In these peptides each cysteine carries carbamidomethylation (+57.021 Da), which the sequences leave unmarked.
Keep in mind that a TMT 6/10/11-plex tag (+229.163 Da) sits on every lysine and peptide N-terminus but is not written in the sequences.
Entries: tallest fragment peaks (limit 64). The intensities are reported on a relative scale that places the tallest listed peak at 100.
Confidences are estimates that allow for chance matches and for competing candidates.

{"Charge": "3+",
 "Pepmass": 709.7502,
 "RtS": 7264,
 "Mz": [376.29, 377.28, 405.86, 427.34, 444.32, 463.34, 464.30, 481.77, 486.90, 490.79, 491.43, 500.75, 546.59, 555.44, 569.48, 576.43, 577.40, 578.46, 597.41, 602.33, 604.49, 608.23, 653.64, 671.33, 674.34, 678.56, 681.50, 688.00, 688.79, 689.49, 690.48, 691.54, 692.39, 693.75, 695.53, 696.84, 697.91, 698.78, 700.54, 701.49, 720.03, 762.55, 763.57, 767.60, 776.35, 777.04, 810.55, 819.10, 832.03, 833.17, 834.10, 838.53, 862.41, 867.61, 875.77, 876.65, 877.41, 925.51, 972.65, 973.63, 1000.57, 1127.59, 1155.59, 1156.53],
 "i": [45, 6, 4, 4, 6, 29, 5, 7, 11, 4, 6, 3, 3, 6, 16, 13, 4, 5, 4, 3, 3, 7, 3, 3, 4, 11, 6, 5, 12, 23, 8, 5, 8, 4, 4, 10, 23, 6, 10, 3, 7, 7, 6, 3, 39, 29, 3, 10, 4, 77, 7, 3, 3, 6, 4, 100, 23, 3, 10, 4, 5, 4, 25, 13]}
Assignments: 376.29 -> y1 | 463.34 -> y2 | 576.43 -> y3 | 689.49 -> y4 | 972.65 -> y7 | 486.90 -> y7(2+) | 444.32 -> b2 | 810.55 -> b6 | 925.51 -> b7 | 1155.59 -> b9 | 578.46 -> b9(2+) | 720.03 -> b12(2+) | 776.35 -> b13(2+) | 833.17 -> b14(2+) | 876.65 -> b15(2+) | 692.39 -> b5-NH3 | 569.48 -> b9-H2O(2+) | 681.50 -> a5 | 377.28 -> y1 13C | 464.30 -> y2 13C | 577.40 -> y3 13C | 690.48 -> y4 13C | 973.63 -> y7 13C | 1156.53 -> b9 13C
Assignment: TLPPATS[Formyl]TEPSVILSK
Confidence in the match: 60%
Other candidates: TLPPAT[Formyl]STEPSVILSK, 15%; T[Formyl]LPPATSTEPSVILSK, 5%; TLPPATST[Formyl]EPSVILSK, 5%
These differ only in where the modification sits.
Taxon: Homo sapiens

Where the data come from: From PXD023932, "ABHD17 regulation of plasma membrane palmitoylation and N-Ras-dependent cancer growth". Taxon: Homo sapiens. The sample: strain: OCI-AML3; material: cells. Digest: trypsin. Which fragmentation method? CID. Fragment m/z values are accurate only to about 0.5.